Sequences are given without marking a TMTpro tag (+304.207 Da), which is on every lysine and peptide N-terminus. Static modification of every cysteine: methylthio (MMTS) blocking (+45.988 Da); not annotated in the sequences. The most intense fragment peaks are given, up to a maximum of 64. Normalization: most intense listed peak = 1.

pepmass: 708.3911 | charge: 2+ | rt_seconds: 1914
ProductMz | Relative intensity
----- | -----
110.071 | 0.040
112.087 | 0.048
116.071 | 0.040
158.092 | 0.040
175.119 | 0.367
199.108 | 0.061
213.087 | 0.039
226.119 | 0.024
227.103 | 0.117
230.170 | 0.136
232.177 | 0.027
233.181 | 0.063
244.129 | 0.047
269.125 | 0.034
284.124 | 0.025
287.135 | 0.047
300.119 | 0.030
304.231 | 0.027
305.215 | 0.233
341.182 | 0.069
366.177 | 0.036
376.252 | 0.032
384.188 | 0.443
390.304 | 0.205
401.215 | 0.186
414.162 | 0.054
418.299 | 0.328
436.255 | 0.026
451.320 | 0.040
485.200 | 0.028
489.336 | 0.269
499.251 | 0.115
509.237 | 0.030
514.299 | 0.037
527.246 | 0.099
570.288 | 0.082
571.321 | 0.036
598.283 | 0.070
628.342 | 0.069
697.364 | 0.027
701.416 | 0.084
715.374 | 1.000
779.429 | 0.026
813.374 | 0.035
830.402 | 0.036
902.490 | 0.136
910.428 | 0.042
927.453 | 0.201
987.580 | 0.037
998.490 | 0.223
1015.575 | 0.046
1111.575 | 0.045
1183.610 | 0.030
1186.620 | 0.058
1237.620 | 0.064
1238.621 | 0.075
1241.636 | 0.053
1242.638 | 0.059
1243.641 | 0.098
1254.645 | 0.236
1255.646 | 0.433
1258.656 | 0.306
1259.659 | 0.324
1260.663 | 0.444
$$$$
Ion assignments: 175.12 = y1 +R, 401.22 = y3 +PE, 514.30 = y4 +L, 571.32 = y5 +G, 628.34 = y6 +G, 715.37 = y7 +S, 830.40 = y8 +D, 927.45 = y9 +P, 998.49 = y10 +A, 418.30 = b1 +I, 489.34 = b2 +A, 701.42 = b4 +PD, 902.49 = b7 +SGG, 1015.58 = b8 +L, 158.09 = y1-NH3, 287.14 = y2-NH3, 384.19 = y3-NH3, 697.36 = y7-H2O, 813.37 = y8-NH3, 910.43 = y9-NH3, 390.30 = a1, 987.58 = a8, 199.11 = int. PE-CO, 213.09 = int. PD, 227.10 = int. PE, 284.12 = int. APD, 300.12 = int. PDS, 414.16 = int. PDSGG, 527.25 = int. PDSGGL, 112.09 = R-NH3 immonium, 305.22 = tag ion
Candidate: IAPDSGGLPER
Confidence: almost certain
Modifications: only the fixed ones | Formula: C55[13C]7H103N15[15N]2O20 | Calculated monoisotopic mass: 1414.7741 Da | Explained intensity: 59% | Bonds covered: 9 of 10 | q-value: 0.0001 | Source protein: Far upstream element-binding protein 1 (FUBP1, Q96AE4) | Position in protein: 136-146 | Neutral mass: 1414.768 Da | Order taken from the database: P9-E10

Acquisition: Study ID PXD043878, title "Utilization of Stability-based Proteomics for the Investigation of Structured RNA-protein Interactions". The sample was taken from Homo sapiens. Sample details: strain: LNCaP; material: nuclear lysate. The protease here was trypsin. Instrument and fragmentation method: Orbitrap Exploris 480, HCD.